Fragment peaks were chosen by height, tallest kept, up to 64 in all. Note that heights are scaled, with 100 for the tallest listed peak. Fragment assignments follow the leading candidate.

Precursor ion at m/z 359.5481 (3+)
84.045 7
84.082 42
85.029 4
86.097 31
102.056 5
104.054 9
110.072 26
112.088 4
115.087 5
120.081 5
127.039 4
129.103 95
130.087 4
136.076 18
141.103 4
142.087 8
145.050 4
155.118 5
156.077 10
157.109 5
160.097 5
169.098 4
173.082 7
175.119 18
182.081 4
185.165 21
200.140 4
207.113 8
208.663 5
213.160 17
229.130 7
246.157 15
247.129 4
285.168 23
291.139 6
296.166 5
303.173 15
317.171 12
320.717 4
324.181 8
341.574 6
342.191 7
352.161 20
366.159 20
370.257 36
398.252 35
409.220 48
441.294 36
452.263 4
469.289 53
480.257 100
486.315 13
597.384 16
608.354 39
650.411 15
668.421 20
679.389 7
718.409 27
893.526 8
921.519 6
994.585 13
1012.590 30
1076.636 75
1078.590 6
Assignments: {"84.05": "Imm-Q-NH3", "84.08": "Imm-K-NH3", "86.10": "Imm-L/I", "112.09": "Imm-R-NH3", "136.08": "Imm-Y", "157.11": "y1-H2O", "175.12": "y1", "200.14": "internal AK", "229.13": "y2-NH3", "246.16": "y2", "285.17": "b2", "296.17": "y5-NH3++", "370.26": "a3", "398.25": "b3", "409.22": "y3", "441.29": "a4", "452.26": "b4-NH3", "469.29": "b4", "480.26": "y4", "597.38": "b5", "608.35": "y5", "650.41": "b6-H2O", "668.42": "b6", "679.39": "y6", "1076.64": "p"}
Matches: {"RQIAKAYAR": "99%"}
Modified residues: none; Calculated mass: 1075.6251 Da; Mass error: -2.4 ppm; Matched intensity: 59%; Bond coverage: 7 of 8; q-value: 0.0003; Source protein: Stress-induced-phosphoprotein 1 (STIP1, P31948); Protein's organism: Homo sapiens; Precursor neutral mass: 1075.622 Da

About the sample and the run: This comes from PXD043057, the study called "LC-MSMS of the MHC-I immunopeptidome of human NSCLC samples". Source organism: Homo sapiens. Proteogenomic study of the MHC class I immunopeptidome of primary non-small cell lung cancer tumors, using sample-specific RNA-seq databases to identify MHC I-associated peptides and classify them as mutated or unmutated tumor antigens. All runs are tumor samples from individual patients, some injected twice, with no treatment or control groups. There was no protease digestion in this experiment. Instrument: orbitrap.